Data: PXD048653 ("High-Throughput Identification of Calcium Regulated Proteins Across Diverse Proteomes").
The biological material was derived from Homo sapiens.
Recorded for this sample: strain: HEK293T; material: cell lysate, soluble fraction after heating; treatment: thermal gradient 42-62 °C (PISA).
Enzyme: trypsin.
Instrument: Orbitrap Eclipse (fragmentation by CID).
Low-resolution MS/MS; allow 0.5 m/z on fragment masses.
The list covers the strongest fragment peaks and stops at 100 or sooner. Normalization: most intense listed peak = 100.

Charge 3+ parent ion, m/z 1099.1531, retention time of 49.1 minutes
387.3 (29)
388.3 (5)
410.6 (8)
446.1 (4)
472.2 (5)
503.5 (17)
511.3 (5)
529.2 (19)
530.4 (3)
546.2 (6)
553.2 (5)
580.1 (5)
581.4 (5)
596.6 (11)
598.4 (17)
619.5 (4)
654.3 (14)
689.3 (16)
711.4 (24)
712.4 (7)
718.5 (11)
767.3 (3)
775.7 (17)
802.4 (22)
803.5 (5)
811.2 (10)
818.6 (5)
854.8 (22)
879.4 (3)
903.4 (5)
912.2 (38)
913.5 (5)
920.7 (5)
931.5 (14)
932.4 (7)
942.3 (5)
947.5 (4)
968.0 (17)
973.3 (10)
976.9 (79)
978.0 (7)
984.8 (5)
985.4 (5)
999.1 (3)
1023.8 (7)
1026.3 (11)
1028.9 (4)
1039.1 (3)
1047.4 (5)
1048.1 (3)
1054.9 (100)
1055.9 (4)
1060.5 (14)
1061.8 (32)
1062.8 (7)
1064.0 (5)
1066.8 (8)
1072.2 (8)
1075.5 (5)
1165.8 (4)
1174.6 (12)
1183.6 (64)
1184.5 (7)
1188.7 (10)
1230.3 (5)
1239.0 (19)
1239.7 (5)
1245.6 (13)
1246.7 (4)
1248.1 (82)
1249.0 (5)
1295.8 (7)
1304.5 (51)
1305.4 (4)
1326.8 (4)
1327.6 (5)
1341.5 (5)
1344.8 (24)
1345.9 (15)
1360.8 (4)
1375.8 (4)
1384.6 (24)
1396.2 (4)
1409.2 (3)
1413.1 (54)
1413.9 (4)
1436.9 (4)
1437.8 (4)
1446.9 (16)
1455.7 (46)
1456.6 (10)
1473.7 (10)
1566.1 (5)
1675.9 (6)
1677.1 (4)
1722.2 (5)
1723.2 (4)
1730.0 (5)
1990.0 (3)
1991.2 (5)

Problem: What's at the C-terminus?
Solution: R (arginine).

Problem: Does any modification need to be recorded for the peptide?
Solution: Yes. To report: acetylation on the N-terminus, carbamidomethylation on C6 and a TMTpro tag on K24.

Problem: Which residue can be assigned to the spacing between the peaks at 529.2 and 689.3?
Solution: Difference 160.1, in line with cysteine (C) with carbamidomethylation (residue mass 160.0).

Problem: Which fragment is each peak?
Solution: 387.3 = y3 +PDR, 410.6 = y4 2+ +K[+304.2071], 503.5 = y6 2+ +DA, 596.6 = y8 2+ +SV, 654.3 = y9 2+ +D, 718.5 = y10 2+ +E, 775.7 = y11 2+ +N, 811.2 = y12 2+ +A, 854.8 = y13 2+ +S, 912.2 = y14 2+ +D, 976.9 = y15 2+ +E, 1026.3 = y16 2+ +V, 1054.9 = y17 2+ +G, 1183.6 = y19 2+ +EQ, 1248.1 = y20 2+ +E, 1304.5 = y21 2+ +I, 1384.6 = y22 2+ +C[+57.0215], 1413.1 = y23 2+ +G, 1061.8 = y26 3+ +DDQ, 472.2 = b4, 529.2 = b5 +G, 689.3 = b6 +C[+57.0215], 802.4 = b7 +I, 1060.5 = b9 +EE, 1188.7 = b10 +Q, 1245.6 = b11 +G, 1473.7 = b13 +VE, 1990.0 = b18, 511.3 = b5-H2O, 1327.6 = b12-NH3, 1239.0 = b23 2+ or y20-H2O 2+, 388.3 = y3 M+1, 803.5 = b7 M+1, 1246.7 = b11 M+1

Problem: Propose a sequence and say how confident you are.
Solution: [+42.0106]-ADDQGC[+57.0215]IEEQGVEDSANEDSVDAK[+304.2071]PDR
Confidence: 0.99

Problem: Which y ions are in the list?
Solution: y3, y4, y6, y8, y9, y10, y11, y12, y13, y14, y15, y16, y17, y19, y20, y21, y22, y23 and y26.